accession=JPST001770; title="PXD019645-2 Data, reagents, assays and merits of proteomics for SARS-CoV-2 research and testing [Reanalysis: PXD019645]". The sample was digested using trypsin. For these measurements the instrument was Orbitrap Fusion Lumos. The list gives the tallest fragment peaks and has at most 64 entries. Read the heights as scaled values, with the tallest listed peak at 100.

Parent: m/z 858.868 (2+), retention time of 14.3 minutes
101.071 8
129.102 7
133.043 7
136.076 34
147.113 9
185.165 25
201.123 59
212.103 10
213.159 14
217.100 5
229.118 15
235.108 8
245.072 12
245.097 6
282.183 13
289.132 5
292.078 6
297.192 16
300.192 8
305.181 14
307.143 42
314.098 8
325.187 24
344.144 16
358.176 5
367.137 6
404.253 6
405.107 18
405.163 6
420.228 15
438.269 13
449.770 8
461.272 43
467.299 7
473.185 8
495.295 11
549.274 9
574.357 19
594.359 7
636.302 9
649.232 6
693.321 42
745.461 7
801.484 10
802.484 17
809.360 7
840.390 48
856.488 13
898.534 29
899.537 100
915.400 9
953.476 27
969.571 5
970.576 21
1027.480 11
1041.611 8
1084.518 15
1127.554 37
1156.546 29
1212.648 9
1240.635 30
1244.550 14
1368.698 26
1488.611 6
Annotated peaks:
- 201.123: a2
- 840.390: y7
- 307.143: y2
- 693.321: y6
- 953.476: y8
- 405.107: internal-DEC[+57.0215]
- 344.144: b3
- 420.228: y3
- 229.118: b2
- 1084.518: y9
- 1244.550: y10
- 549.274: y4
- 147.113: y1
- 636.302: y5
- 473.185: b4
- 133.043: imm. C(cam)
- 129.102: y1-H2O
- 1488.611: y12
- 405.163: internal-C[+57.0215]ML
- 289.132: y2-H2O
Sequences that fit: {"DIDEC[+57.0215]MLFGSEIC[+57.0215]K": "secure, 99%"}
PTMs: carbamidomethylation on C5 and carbamidomethylation on C13 | Molecular formula: C71H113N17O26S3 | Share of listed intensity explained: 35% | Bond coverage: 12 of 13 | Observed mass: 1715.721 Da | Order taken from the database: D1-I2